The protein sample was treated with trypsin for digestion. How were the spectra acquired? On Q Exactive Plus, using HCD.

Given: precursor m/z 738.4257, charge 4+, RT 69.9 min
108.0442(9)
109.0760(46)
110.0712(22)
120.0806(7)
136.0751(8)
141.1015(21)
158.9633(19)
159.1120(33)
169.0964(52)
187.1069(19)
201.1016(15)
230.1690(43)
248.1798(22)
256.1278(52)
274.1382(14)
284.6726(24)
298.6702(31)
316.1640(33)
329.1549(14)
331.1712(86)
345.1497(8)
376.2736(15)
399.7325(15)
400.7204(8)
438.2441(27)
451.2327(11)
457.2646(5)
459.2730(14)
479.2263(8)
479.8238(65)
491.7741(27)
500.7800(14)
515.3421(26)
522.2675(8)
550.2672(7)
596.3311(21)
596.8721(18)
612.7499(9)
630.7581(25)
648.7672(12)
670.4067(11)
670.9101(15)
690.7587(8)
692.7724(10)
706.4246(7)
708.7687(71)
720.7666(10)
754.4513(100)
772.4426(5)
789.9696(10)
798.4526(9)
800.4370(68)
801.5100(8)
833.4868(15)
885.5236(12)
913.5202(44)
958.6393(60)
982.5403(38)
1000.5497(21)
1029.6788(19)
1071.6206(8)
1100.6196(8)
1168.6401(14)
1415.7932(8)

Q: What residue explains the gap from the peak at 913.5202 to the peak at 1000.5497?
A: A residue mass of 87.0320, that of serine (S), matches the observed gap of 87.0295.

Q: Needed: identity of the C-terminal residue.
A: Lysine, K.

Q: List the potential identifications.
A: (ac)-AAPRPPPAISVSVSAPAFYAPQK(tmt)K(tmt) - very high, 99%

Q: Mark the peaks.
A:
F immonium 120.0806
Y immonium 136.0751
AP-CO internal 141.1015
SV-CO internal 159.1120
AP internal 169.0964
SV internal 187.1069
tag ion 230.1690
SAP internal 256.1278
SVS internal 274.1382
PAF internal 316.1640
y1 376.2736
b8^2 400.7204
b4 438.2441
b9^2 457.2646
PAFY internal 479.2263
y4^2 479.8238
b10-H2O^2 491.7741
b10^2 500.7800
y5^2 515.3421
PAFYA internal 550.2672
y6^2 596.8721
y7^2 670.4067
y7^2+i 670.9101
y9^2 754.4513
a8 772.4426
y10^2 789.9696
b8 800.4370
y11^2 833.4868
a9 885.5236
b9 913.5202
y4 958.6393
b10-H2O 982.5403
b10 1000.5497
y5 1029.6788
b12-H2O 1168.6401

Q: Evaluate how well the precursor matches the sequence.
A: The theoretical m/z is 738.4284, which gives an error of -3.7 ppm.

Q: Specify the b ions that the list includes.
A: b4, b8, b9 and b10.

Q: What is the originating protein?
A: Zyxin (Zyx, Q62523), residues 2 to 25.